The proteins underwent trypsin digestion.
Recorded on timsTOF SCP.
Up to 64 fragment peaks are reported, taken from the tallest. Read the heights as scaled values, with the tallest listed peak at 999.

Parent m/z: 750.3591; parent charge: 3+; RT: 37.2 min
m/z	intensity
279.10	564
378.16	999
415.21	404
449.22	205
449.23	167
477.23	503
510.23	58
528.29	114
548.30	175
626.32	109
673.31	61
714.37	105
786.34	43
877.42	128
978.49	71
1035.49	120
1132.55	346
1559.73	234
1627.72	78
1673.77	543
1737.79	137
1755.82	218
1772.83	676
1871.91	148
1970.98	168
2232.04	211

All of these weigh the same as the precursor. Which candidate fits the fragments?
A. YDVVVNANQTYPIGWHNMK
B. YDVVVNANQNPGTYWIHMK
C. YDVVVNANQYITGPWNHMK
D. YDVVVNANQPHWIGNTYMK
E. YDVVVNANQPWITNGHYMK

Choice B (YDVVVNANQNPGTYWIHMK). Looking at matched b and y ions, we get 8 for A, 14 for B, 9 for C, 8 for D and 8 for E.

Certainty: 0.99
Fragment matches: y_3 at 415.21; y_4 at 528.29; y_5 at 714.37; y_6 at 877.42; y_7 at 978.49; y_8 at 1035.49; y_9 at 1132.55; y_13 at 1559.73; y_14 at 1673.77; y_15 at 1772.83; y_16 at 1871.91; y_17 at 1970.98; b_2 at 279.10; b_3 at 378.16; b_4 at 477.23; y_15-NH3 at 1755.82; b_6-NH3 at 673.31; a_4 at 449.23